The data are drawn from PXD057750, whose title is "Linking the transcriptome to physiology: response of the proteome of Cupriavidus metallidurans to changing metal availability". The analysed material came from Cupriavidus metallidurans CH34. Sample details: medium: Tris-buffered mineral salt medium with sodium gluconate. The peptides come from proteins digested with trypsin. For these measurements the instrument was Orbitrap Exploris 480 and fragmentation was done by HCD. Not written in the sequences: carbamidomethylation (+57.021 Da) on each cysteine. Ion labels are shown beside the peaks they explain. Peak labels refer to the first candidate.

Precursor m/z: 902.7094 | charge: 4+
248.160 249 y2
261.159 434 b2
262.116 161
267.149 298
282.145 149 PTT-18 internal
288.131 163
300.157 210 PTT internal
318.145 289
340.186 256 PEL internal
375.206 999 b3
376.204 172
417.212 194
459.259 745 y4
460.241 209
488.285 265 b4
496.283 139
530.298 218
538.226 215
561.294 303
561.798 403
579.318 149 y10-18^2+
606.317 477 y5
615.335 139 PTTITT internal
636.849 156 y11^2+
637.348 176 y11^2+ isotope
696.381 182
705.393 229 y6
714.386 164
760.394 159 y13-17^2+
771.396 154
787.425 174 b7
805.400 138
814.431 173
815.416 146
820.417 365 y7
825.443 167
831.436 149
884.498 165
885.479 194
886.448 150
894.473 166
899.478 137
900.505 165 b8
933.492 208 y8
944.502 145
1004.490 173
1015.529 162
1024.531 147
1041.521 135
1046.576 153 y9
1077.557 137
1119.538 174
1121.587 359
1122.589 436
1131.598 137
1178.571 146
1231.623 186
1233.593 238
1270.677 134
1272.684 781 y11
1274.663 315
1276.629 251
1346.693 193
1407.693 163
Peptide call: IFNIPTTITTVESESFSGFTYPELLDVFPNTK (prob. 90%)
Modifications: none
Precursor error: +1.8 ppm
Explained intensity: 44%
Bonds covered: 13 of 31
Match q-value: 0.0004
Source protein: Isochorismatase hydrolase (Rmet_5311, Q1LCF6)
Residues: 50-81
Stretches of unproven order: I1-F2, P5-T7, T9-Y21, P22-E23, P29-N30, T31-K32